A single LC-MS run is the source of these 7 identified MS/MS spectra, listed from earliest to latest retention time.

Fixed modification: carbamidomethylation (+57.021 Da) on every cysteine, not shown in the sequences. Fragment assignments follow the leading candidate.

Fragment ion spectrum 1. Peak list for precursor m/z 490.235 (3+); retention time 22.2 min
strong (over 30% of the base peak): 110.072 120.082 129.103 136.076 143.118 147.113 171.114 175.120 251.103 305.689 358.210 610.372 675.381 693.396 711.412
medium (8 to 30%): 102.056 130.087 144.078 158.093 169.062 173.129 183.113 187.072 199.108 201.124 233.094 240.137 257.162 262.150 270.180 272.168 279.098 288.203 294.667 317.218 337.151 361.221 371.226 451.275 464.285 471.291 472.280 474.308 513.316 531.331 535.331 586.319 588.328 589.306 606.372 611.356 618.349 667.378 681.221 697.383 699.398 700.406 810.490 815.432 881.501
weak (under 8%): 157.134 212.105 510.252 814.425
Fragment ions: E immonium at 102.056, y1-NH3 at 158.093, y1 at 175.120, y5-H2O 2+ at 257.162, y2 at 262.150, y3 at 361.221, y4 at 474.308, y5-H2O at 513.316, y5 at 531.331, y6 at 618.349, y7 at 675.381, b6 at 681.221
Candidates, best first:
1. M(ox)M(ox)ADEALGSGLVSR [90%]
Modified residues: oxidation on M1 and oxidation on M2 | Calculated mass: 1467.6698 Da | Backbone bonds with an ion: 8 of 13 | Organism: Homo sapiens | Measured neutral mass: 1467.683 Da | Residues whose order the peaks leave open: M1-A6

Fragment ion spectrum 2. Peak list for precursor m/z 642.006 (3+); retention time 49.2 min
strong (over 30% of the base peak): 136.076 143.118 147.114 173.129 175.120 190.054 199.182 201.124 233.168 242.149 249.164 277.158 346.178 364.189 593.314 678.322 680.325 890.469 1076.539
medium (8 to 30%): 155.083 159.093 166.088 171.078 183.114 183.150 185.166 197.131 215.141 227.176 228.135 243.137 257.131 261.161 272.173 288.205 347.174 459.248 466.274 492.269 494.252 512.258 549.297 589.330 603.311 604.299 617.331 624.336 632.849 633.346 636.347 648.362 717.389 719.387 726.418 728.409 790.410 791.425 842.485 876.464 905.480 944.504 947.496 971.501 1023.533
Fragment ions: Y immonium at 136.076, a2 at 173.129, y1 at 175.120, b2-H2O at 183.114, b2 at 201.124, y4 at 492.269, y11-NH3 2+ at 604.299, y6 at 719.387, y7 at 790.410, b9 at 971.501
Candidates, best first:
1. SLEELQIGTYANIAM(ox)VR [90%]
Modified residues: oxidation on M15 | Calculated mass: 1922.9772 Da | Backbone bonds with an ion: 6 of 16 | Organism: Homo sapiens | Measured neutral mass: 1922.996 Da | Residues whose order the peaks leave open: S1-L2, E3-T9, N12-I13, A14-V16

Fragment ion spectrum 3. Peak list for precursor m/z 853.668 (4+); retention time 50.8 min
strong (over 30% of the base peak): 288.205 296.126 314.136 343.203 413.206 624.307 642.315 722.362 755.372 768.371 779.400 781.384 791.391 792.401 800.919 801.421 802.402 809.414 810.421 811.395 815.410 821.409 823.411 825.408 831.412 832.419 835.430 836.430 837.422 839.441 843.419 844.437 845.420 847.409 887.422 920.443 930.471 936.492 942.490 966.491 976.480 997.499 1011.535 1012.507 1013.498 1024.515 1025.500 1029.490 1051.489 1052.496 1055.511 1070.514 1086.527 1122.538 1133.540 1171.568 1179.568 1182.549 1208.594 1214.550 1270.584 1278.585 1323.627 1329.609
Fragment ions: b3 at 343.203, y7-H2O 2+ at 413.206, y6-H2O at 768.371, y7-H2O at 825.408, y7 at 843.419, y8 at 942.490, b9-H2O at 966.491, b18 2+ at 1070.514, y10 at 1171.568, y20 2+ at 1214.550, y21 2+ at 1278.585
Candidates, best first:
1. TQIPDTVTQYSELYHDFTTTQVGM(ox)HDIVR [90%]
Modified residues: oxidation on M24 | Calculated mass: 3410.6089 Da | Backbone bonds with an ion: 7 of 28 | Organism: Homo sapiens | Measured neutral mass: 3410.643 Da | Residues whose order the peaks leave open: T1-I3, P4-T8, Y10-T18, T20-Q21, G23-R29

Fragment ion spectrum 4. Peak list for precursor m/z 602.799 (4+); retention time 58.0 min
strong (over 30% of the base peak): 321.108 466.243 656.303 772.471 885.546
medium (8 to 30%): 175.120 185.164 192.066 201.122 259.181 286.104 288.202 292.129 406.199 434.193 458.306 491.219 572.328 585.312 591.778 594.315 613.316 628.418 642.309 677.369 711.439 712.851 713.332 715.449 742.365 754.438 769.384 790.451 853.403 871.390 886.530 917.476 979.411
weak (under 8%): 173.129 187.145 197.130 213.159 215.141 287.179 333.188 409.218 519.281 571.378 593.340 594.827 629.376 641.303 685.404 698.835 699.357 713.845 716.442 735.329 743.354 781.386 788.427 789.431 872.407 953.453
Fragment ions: y1 at 175.120, internal GFS at 292.129, y3 at 409.218, y4 at 466.243, b10 2+ at 591.778, y5 at 613.316, b11 2+ at 656.303, b12 2+ at 712.851, y6 at 742.365, b13 2+ at 769.384, y14-NH3 2+ at 853.403, y7 at 871.390
Candidates, best first:
1. RDPFIGEHTEEILEEFGFSR [90%]
Modified residues: none | Calculated mass: 2407.1444 Da | Backbone bonds with an ion: 9 of 19 | Organism: Homo sapiens | Measured neutral mass: 2407.167 Da | Residues whose order the peaks leave open: R1-E10, F18-S19

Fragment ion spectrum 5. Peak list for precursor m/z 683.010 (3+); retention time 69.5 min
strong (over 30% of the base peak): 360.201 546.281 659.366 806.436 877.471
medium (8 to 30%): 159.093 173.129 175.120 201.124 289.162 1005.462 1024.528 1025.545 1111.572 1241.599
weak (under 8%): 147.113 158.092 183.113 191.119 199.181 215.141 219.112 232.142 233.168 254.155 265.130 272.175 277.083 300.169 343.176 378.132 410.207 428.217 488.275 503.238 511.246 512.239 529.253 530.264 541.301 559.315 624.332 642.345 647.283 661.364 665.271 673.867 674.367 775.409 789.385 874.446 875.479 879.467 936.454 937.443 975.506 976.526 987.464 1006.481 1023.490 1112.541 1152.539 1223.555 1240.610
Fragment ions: y1-NH3 at 158.092, W immonium at 159.093, a2 at 173.129, y1 at 175.120, b2-H2O at 183.113, internal FA-CO at 191.119, b2 at 201.124, internal LT at 215.141, internal FA at 219.112, y2 at 232.142, b3-H2O at 254.155, y5-NH3 2+ at 265.130, internal LW-CO at 272.175, y3 at 289.162, internal LW at 300.169, y4-NH3 at 343.176, y4 at 360.201, internal TM(ox)E at 378.132, b5-H2O at 428.217, y5-NH3 at 529.253, b6-H2O at 541.301, y5 at 546.281, b6 at 559.315, b7-H2O at 642.345, y6 at 659.366, b8-H2O at 789.385, y7 at 806.436, y8 at 877.471, b10-H2O at 1005.462, y9 at 1024.528, y10 at 1111.572, b11-H2O at 1152.539, b12-H2O at 1223.555, y11 at 1240.610
Candidates, best first:
1. LSASSLTM(ox)ESFAFLWAGGR [99%]
Modified residues: oxidation on M8 | Calculated mass: 2045.9881 Da | Backbone bonds with an ion: 13 of 18 | Organism: Homo sapiens | Measured neutral mass: 2046.008 Da | Residues whose order the peaks leave open: L1-S2, A3-L6, T7-M8

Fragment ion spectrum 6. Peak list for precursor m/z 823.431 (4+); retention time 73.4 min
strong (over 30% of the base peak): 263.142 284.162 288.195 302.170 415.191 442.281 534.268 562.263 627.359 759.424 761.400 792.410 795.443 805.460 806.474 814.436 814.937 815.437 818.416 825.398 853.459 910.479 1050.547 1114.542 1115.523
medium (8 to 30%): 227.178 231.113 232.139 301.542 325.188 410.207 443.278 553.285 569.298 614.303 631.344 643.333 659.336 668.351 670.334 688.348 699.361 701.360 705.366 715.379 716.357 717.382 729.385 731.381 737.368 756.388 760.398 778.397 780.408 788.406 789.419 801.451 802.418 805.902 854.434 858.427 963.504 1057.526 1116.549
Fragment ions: y2 at 232.139, b3-H2O at 284.162, b3 at 302.170, internal PIN at 325.188, y4 at 442.281, y12 2+ at 614.303, y6 at 627.359, b7-H2O at 670.334, b7 at 688.348, y14 2+ at 699.361, y7 at 756.388, y8 at 853.459, b9-H2O at 858.427, y9 at 910.479, y10 at 1057.526, y11 at 1114.542
Candidates, best first:
1. STLITDGSTPINLFNTAFGLLGM(ox)GPEGQPLGR [90%]
Modified residues: oxidation on M23 | Calculated mass: 3289.6653 Da | Backbone bonds with an ion: 12 of 31 | Organism: Homo sapiens | Measured neutral mass: 3289.695 Da | Residues whose order the peaks leave open: S1-L3, I4-G7, S8-F18, G19-L20, G27-Q28, P29-L30, G31-R32

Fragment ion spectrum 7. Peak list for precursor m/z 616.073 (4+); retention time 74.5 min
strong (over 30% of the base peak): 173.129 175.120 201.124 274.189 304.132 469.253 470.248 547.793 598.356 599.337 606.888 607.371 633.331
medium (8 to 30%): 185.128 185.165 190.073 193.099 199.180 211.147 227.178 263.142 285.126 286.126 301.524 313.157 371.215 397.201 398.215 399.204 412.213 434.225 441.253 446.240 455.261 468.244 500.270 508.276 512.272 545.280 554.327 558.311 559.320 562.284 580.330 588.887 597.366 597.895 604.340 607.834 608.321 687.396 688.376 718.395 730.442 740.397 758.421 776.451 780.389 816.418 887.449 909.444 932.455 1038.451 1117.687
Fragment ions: a2 at 185.165, y4 at 434.225, b4 at 455.261, b5 at 554.327, y5 at 562.284, y6 at 633.331, b7 at 740.397, y7 at 780.389, y8 at 909.444
Candidates, best first:
1. VLNQVADLLEQSLEEFAQAESK [90%]
Modified residues: none | Calculated mass: 2460.2384 Da | Backbone bonds with an ion: 8 of 21 | Organism: Homo sapiens | Measured neutral mass: 2460.263 Da | Residues whose order the peaks leave open: V1-Q4, A6-D7, L8-E14, A19-K22

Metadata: Organism: Homo sapiens. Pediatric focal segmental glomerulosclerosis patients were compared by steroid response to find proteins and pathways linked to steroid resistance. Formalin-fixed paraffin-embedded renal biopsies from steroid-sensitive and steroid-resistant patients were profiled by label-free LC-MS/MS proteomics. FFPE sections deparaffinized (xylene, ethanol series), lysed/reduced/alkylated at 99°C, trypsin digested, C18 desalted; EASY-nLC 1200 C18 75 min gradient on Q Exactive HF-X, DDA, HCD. Experimental condition: material: kidney biopsy, formalin-fixed paraffin-embedded; clinical group: focal segmental glomerulosclerosis (children). The digesting enzyme was trypsin. The experiment used HCD for fragmentation.